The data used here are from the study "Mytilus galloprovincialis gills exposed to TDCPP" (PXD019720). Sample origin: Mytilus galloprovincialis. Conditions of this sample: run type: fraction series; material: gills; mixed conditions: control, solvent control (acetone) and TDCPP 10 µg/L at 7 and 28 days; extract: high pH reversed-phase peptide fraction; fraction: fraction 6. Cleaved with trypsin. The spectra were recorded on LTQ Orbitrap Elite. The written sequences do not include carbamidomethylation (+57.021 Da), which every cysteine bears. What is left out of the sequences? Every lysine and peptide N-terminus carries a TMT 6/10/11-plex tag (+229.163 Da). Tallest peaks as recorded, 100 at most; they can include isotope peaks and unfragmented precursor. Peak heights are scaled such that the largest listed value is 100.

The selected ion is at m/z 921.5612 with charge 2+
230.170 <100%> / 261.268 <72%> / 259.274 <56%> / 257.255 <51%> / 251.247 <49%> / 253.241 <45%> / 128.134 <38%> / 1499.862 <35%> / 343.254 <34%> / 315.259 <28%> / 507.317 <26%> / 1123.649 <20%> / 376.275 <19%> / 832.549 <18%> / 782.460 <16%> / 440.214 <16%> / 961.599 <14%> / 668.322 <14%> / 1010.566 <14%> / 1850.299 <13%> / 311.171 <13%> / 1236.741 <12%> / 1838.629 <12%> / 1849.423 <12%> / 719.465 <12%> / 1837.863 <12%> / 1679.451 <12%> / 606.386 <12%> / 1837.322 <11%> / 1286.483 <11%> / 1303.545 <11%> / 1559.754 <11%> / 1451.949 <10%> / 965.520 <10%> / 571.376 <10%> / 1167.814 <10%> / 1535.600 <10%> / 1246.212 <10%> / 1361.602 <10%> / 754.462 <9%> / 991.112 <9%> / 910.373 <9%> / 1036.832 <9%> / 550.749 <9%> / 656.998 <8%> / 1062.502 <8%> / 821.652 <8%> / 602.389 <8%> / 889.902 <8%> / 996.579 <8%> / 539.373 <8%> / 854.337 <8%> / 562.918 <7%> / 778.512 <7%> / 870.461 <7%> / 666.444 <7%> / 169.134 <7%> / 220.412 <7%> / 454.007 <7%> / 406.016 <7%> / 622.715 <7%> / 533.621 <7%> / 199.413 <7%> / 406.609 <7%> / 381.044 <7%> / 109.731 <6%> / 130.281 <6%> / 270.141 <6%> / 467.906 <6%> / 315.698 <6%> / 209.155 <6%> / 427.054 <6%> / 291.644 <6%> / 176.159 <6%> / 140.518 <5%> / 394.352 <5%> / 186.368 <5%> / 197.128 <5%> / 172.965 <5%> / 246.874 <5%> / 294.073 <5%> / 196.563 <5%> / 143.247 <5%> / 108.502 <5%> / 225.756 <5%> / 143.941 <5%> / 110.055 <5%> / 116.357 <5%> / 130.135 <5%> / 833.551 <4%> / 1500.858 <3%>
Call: LPVNEVELLVMK [99%]
Chemical formula: C79[13C]8H150N16[15N]2O22S; Calculated monoisotopic mass: 1841.1102 Da; Precursor mass error: -1.3 ppm; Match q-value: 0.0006; Observed mass: 1841.108 Da
What each peak is:
230.170	tag ion
128.134	reporter
1499.862	y11
343.254	b1
315.259	a1
507.317	y2
1123.649	b8
376.275	y1
832.549	y5
782.460	b5
440.214	int. PVNE
961.599	y6
668.322	int. PVNEVE
1010.566	b7
311.171	int. PVN
1236.741	b9
719.465	y4
606.386	y3
754.462	a5
539.373	b3
130.135	reporter
833.551	y5 13C
1500.858	y11 13C